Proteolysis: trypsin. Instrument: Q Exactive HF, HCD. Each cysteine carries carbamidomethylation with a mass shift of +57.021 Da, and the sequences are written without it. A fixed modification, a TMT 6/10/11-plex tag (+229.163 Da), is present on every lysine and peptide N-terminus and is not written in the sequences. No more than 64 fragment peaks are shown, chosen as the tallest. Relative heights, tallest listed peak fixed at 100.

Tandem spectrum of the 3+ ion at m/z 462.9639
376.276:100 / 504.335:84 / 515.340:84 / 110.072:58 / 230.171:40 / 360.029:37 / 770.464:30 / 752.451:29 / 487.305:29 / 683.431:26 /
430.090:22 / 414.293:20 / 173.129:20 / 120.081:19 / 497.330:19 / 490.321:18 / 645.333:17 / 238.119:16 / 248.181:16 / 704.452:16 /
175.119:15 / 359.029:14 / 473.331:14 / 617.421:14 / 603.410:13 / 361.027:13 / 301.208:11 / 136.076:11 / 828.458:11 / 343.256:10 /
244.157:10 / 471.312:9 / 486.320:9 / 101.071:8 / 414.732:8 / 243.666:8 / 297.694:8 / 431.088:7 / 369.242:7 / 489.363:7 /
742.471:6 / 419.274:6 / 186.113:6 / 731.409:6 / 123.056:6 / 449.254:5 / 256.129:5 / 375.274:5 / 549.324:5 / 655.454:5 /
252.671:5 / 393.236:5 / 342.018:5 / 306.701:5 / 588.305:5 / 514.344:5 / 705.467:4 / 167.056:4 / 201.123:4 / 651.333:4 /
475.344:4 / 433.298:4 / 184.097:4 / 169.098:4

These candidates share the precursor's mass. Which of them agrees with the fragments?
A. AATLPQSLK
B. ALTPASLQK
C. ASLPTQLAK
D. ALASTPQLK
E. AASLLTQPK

B
Matched fragment ions of the b and y series: 5 for A, 10 for B, 2 for C, 7 for D and 3 for E.

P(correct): 0.99
Assigned peaks: 101.071 -> imm(Q); 169.098 -> int(PA); 173.129 -> int(SL-CO); 201.123 -> int(SL); 230.171 -> tag ion; 238.119 -> int(PAS-H2O); 244.157 -> y2-NH3++; 252.671 -> y2++; 256.129 -> int(PAS); 301.208 -> b1; 376.276 -> y1; 414.293 -> b2; 497.330 -> b3-H2O; 504.335 -> y2; 515.340 -> b3; 617.421 -> y3; 683.431 -> b5; 704.452 -> y4; 742.471 -> a6; 752.451 -> b6-H2O; 770.464 -> b6